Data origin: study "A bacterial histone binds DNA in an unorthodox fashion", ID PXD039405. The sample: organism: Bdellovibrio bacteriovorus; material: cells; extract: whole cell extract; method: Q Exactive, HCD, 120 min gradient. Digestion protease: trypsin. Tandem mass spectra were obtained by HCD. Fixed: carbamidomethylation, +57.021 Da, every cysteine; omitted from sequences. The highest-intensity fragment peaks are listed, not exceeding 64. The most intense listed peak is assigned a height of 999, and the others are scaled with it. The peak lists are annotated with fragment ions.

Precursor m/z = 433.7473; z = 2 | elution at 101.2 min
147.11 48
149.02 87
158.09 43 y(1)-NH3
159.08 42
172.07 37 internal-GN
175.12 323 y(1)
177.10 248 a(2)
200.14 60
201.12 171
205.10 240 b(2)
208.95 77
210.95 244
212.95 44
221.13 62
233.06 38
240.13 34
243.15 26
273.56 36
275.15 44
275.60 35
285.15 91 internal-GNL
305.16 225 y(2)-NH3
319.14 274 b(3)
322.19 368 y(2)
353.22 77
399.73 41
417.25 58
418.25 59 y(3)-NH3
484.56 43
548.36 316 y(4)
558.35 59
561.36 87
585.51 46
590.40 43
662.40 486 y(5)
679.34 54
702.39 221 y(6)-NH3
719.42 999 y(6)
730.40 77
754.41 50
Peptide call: FGNLIFR
Confidence: very high, 99%
Modified residues: none; Chemical formula: C42H63N11O9; Theoretical neutral mass: 865.4810 Da; Precursor error: -1.1 ppm; Bonds covered: 5 of 6; Species: Bdellovibrio bacteriovorus; Precursor neutral mass: 865.480 Da; Order taken from the database: none